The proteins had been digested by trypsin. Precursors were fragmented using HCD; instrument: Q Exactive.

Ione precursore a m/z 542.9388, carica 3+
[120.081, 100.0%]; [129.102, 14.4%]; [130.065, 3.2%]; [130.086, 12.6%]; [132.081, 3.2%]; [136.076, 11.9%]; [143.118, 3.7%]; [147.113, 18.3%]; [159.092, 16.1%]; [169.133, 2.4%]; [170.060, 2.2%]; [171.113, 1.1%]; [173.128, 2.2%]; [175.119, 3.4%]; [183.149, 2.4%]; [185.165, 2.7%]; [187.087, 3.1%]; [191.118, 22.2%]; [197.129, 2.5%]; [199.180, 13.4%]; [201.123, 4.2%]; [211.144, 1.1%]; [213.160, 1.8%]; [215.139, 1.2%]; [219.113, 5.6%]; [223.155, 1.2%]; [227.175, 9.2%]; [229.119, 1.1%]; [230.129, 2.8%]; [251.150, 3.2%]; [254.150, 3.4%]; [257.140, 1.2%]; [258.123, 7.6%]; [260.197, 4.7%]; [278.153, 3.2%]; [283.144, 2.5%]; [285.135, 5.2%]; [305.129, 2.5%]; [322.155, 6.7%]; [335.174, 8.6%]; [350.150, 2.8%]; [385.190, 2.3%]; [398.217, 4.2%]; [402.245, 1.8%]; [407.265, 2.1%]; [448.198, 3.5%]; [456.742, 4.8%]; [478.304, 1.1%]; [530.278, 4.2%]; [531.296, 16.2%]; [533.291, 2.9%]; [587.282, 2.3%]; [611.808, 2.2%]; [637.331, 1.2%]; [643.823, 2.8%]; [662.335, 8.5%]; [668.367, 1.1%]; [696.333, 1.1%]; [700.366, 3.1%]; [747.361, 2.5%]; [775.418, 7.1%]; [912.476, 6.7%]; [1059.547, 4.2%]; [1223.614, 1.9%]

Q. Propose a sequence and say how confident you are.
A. FAWYFHLMPVGMK - 0.99

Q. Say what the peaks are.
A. 120.081 F immonium; 191.118 a2; 147.113 y1; 531.296 y5; 159.092 W immonium; 129.102 y1-H2O; 130.086 y1-NH3; 136.076 Y immonium; 335.174 y3; 662.335 y6; 258.123 int AW; 775.418 y7; 322.155 int WY-CO; 912.476 y8; 219.113 b2; 285.135 int FH; 456.742 y8²⁺; 530.278 y9²⁺; 1059.547 y9; 398.217 int FHL; 448.198 int YFH; 254.150 int PVG; 278.153 y2; 251.150 int HL; 230.129 int AW-CO; 350.150 int WY; 197.129 int PV; 169.133 int PV-CO; 385.190 int MPVG; 611.808 y10²⁺; 257.140 int FH-CO; 223.155 int HL-CO; 696.333 y11-NH3²⁺